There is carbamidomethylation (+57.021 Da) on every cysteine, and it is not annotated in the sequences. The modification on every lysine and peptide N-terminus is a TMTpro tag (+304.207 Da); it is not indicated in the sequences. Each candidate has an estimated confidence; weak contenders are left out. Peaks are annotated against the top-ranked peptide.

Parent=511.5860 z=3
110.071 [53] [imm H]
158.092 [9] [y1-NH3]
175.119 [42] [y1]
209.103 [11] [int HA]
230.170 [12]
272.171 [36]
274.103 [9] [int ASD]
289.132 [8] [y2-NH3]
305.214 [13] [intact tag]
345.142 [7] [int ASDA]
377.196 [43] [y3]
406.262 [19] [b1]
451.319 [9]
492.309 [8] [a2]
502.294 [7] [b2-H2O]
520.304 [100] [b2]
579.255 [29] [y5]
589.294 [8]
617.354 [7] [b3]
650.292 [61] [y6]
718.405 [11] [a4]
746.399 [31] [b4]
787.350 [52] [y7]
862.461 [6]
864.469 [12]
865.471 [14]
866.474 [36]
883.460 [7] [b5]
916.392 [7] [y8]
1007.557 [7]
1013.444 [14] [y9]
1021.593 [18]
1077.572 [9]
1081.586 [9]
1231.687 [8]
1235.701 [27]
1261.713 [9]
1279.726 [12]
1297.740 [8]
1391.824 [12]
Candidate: TNPEHASDAMR (secure, 99%)
Molecular formula: C56[13C]7H102N18[15N]2O22S
Explained intensity: 69%
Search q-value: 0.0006
Species: Mus musculus
Precursor neutral mass: 1531.736 Da
Order not fixed by the main ion series: S7-D8, A9-M10

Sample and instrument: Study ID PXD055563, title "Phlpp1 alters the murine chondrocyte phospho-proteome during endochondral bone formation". Sample: Mus musculus. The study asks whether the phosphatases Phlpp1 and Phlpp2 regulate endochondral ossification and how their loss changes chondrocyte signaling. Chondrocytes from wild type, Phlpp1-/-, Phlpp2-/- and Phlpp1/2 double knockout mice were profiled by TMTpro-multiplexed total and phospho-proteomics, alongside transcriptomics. Sample details: material: chondrocytes; extract: total protein (unenriched); fraction: 12. Digestion of the proteins employed trypsin. MS/MS acquired on Orbitrap Fusion Lumos.